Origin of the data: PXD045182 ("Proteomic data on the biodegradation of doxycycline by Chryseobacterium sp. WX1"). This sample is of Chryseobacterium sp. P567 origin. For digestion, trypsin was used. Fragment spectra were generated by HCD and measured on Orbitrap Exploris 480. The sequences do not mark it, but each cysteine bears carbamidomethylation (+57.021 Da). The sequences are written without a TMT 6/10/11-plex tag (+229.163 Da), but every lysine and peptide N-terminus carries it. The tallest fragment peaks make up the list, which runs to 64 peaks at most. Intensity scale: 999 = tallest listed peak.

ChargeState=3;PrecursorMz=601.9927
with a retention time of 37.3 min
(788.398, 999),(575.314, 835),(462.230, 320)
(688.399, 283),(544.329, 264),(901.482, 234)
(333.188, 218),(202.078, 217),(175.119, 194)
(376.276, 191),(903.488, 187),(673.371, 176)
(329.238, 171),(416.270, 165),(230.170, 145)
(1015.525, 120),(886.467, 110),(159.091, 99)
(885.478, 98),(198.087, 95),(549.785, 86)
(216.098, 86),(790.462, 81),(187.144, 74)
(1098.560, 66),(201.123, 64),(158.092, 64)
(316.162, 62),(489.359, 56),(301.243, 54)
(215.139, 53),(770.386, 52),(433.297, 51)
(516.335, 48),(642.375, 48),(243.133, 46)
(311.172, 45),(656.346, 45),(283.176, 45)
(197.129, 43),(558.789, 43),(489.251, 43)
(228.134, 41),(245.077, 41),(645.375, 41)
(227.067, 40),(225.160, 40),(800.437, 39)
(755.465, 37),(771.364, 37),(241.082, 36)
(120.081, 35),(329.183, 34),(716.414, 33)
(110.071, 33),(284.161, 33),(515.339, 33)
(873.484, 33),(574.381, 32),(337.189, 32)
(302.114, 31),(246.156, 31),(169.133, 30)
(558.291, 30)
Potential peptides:
- VSQEDLNTILESAR: 0.99
Elemental formula: C73[13C]4H131N20[15N]O28
Monoisotopic mass: 1802.9577 Da
Error: -0.8 ppm
Bonds covered: 13 of 13
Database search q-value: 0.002
Protein: NAD(P)H-dependent oxidoreductase (EU348_08940, A0A411DLQ3)
Location: 22-35
Residues whose order the peaks leave open: none
Assignments: y1 (175.12); y2 (246.16); y3 (333.19); y4 (462.23); y5 (575.31); y6 (688.40); y8 (903.49); b1 (329.24); b2 (416.27); b3 (544.33); b4 (673.37); b5 (788.40); b6 (901.48); b7 (1015.53); y1-NH3 (158.09); y3-NH3 (316.16); y5-NH3 (558.29); y8-H2O (885.48); y8-NH3 (886.47); b4-NH3 (656.35); b5-H2O (770.39); b5-NH3 (771.36); b8-H2O (1098.56); a1 (301.24); a3 (516.34); a4 (645.38); a6 (873.48); internal-TI-CO (187.14); internal-TI-H2O (197.13); internal-SQ-H2O (198.09); internal-TI (215.14); internal-SQ (216.10); internal-ED-H2O (227.07); internal-LN (228.13); internal-LE (243.13); internal-ED (245.08); internal-LNT-H2O (311.17); internal-LNT (329.18); tag ion (230.17)